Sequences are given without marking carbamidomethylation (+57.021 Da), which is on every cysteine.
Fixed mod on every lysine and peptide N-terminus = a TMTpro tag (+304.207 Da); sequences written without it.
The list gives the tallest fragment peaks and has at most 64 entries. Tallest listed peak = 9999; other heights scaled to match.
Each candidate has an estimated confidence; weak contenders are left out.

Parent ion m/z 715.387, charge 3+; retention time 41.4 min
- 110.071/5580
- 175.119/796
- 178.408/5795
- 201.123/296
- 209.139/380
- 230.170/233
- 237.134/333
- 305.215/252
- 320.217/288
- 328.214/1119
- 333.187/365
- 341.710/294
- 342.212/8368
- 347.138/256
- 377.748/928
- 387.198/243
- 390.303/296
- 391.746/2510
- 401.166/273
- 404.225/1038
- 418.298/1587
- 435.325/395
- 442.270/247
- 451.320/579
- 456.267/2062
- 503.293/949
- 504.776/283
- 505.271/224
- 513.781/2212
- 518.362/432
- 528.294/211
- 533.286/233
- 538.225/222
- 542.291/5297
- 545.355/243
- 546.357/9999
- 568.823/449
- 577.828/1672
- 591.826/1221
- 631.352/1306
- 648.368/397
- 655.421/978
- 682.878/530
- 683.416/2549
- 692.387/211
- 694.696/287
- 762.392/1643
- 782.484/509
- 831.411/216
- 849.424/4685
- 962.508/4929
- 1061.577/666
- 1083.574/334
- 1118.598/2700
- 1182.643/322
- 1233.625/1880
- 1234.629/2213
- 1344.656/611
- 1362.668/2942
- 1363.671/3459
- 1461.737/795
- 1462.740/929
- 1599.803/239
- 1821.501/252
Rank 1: LQHVEDGVLSMQVASAR 0.99
PTMs: only the fixed ones; Molecular formula: C85[13C]7H155N25[15N]2O29S; Bond coverage: 15 of 16; Protein match: Cytoskeleton-associated protein 4 (CKAP4, Q07065); Position in protein: 413-429; Neutral mass: 2143.139 Da; Stretches of unproven order: S15-A16
Annotated peaks: 546.36 = b2; 342.21 = b3 2+; 110.07 = immonium H; 542.29 = b7 2+; 962.51 = y9; 849.42 = y8; 1363.67 = y13 M+1; 1362.67 = y13; 1118.60 = y11; 683.42 = b3; 391.75 = b4 2+; 1234.63 = y12 M+1; 513.78 = b6 2+; 456.27 = b5 2+; 1233.63 = y12; 762.39 = y7; 418.30 = b1; 631.35 = y6; 591.83 = b8 2+; 404.23 = y4; 655.42 = a3; 503.29 = y5; 1462.74 = y14 M+1; 175.12 = y1; 1461.74 = y14; 1061.58 = y10; 1344.66 = y13-H2O; 682.88 = b10-H2O 2+; 782.48 = b4; 518.36 = a2; 648.37 = b9 2+; 209.14 = internal-HV-CO; 333.19 = y3; 1083.57 = b7; 237.13 = internal-HV; 1182.64 = b8; 201.12 = internal-LS; 390.30 = a1; 504.78 = b6-H2O 2+; 401.17 = internal-VEDG; 347.14 = internal-SMQ; 305.22 = cleaved tag; 387.20 = y4-NH3; 533.29 = b7-H2O 2+; 505.27 = b6-NH3 2+; 831.41 = y8-H2O

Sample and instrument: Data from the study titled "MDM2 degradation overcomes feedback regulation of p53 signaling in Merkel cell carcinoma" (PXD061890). The sample material stems from Homo sapiens. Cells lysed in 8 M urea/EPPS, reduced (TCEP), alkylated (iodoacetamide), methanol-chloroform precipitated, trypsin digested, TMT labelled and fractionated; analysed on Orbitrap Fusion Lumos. enzyme=trypsin. The instrument in this experiment was Orbitrap Fusion Lumos; ions were fragmented by HCD.